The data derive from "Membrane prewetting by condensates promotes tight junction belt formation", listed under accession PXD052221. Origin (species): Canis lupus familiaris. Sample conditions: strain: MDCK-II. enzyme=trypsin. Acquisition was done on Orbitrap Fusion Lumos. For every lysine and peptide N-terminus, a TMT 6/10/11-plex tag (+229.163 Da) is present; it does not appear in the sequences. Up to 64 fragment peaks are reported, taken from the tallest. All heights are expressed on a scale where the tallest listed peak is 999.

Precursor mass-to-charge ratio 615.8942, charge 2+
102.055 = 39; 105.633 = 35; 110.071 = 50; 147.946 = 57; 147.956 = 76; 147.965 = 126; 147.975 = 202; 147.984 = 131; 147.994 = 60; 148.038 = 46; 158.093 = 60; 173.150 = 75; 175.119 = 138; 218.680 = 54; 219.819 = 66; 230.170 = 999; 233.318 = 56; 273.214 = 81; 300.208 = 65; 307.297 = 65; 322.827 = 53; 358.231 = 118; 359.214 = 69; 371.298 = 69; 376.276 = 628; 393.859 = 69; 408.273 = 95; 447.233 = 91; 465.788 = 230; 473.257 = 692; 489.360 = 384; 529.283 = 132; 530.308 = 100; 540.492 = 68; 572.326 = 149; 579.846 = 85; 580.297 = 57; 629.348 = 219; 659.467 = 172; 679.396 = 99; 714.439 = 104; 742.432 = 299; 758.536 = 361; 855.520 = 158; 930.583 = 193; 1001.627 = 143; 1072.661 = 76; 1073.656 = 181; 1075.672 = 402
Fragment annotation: 376.28 = y1; 489.36 = y2; 659.47 = y4; 758.54 = y5; 930.58 = y7; 358.23 = b2; 473.26 = b3; 572.33 = b4; 629.35 = b5; 742.43 = b6; 855.52 = b7; 273.21 = a1; 714.44 = a6; 230.17 = cleaved tag
ID: AGDVGILK - 99%
Modified residues: only the fixed ones
Chemical formula: C50[13C]8H101N11[15N]2O15
Precursor mass error: -0.9 ppm
Explained intensity: 57%
Bond coverage: 7 of 7
Precursor neutral mass: 1229.774 Da